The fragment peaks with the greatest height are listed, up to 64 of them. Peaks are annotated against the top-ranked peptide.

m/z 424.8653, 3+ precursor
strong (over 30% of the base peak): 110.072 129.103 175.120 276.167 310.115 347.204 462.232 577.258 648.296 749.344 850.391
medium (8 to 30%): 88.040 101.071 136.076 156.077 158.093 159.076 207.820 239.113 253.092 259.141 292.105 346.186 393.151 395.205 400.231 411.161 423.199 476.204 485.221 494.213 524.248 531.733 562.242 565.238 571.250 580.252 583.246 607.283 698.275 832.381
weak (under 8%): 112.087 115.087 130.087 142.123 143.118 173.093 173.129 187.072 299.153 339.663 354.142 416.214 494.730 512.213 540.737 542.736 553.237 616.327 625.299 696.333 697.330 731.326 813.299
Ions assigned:
| m/z | ion |
|---|---|
| 175.120 | y1+ |
| 276.167 | y2+ |
| 347.204 | y3+ |
| 462.232 | y4+ |
| 577.258 | y5+ |
| 648.296 | y6+ |
| 749.344 | y7+ |
| 850.391 | y8+ |
| 580.252 | y11++ |
| 423.199 | b4+ |
| 524.248 | b5+ |
| 625.299 | b6+ |
| 696.333 | b7+ |
| 158.093 | y1-NH3+ |
| 259.141 | y2-NH3+ |
| 731.326 | y7-H2O+ |
| 832.381 | y8-H2O+ |
| 485.221 | y9-H2O++ |
| 542.736 | y10-H2O++ |
| 571.250 | y11-H2O++ |
| 607.283 | b6-H2O+ |
| 339.663 | b7-H2O++ |
| 540.737 | b11-H2O++ |
| 143.118 | a2+ |
| 395.205 | a4+ |
| 159.076 | int AD-CO |
| 173.093 | int TA |
| 187.072 | int AD |
| 239.113 | int HT |
| 253.092 | int DH |
| 310.115 | int GDH |
| 354.142 | int DHT |
| 411.161 | int GDHT |
| 88.040 | imm. D |
| 110.072 | imm. H |
| 112.087 | imm. R-NH3 |
Putative peptide: LGDHTTADDATR, 99%
PTMs: none
Chemical formula: C50H81N17O22
Order not fixed by the main ion series: G2-H4

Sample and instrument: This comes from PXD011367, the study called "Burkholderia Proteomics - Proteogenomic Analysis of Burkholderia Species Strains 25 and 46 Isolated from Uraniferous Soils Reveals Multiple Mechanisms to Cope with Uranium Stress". In terms of species, the sample is from Burkholderia sp. H5.7(2011). Experimental condition: strain: SRS-46; genome: SAMN08567954; material: cells; treatment: untreated (no uranium); dose: 0 µM uranium; time: 1 day; medium: 4 M medium with 0.04% yeast extract. Peptides were generated by digestion with trypsin. The peptides were measured on Q Exactive.